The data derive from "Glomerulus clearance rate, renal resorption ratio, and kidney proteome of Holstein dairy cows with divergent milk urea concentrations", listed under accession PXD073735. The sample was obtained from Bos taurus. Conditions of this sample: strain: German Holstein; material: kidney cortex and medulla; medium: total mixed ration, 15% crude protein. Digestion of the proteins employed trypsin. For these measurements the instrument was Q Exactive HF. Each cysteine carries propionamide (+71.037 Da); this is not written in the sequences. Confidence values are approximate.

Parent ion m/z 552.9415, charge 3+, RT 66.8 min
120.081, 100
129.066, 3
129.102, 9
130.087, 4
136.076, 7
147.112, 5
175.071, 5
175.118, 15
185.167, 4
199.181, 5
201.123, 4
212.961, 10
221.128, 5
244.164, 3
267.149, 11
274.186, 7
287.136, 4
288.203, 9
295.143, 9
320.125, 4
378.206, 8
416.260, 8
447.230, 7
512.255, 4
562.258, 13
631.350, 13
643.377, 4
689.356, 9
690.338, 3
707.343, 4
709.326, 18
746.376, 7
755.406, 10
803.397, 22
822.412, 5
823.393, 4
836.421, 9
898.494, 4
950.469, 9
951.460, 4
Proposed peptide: FFLGNQFGDSQQLR [99%]
Mods: none | Calculated monoisotopic mass: 1655.8056 Da | Precursor error: -1.8 ppm | Matched intensity: 57% | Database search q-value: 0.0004 | Precursor neutral mass: 1655.803 Da | Residues the ladder does not order: L3-Q6, S10-Q11
Assignments:
Imm-F: 120.081
y1+: 175.118
a2+: 267.149
y2+: 288.203
b2+: 295.143
internal FGD: 320.125
y3+: 416.260
b5-NH3+: 562.258
y5+: 631.350
b6+: 707.343
y6+: 746.376
y7+: 803.397
y8+: 950.469